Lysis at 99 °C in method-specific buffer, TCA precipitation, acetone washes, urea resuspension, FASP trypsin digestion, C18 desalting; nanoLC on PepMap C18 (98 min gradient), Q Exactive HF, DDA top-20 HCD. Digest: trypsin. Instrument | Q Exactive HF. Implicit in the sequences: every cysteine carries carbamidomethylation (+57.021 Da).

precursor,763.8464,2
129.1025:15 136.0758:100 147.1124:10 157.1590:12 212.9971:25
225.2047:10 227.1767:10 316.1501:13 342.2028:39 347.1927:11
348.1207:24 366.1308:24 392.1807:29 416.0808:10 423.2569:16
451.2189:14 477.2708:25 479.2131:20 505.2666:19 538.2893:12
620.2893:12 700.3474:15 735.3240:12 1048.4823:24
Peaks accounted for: 147.1124 y1 | 347.1927 y3 | 620.2893 y6 | 735.3240 y7 | 1048.4823 y10 | 366.1308 b3 | 479.2131 b4 | 129.1025 y1-H2O | 348.1207 b3-H2O | 451.2189 a4 | 136.0758 Y immonium
Top hit: DSYIAEIDASDAEK (0.90)
PTMs: none
Calculated mass: 1525.6784 Da
Error: -0.1 ppm
Intensity explained: 53%
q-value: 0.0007
Protein match: Glutamine--fructose-6-phosphate aminotransferase [isomerizing] (glmS, P64227)
Position in protein: 233-246
Precursor neutral mass: 1525.678 Da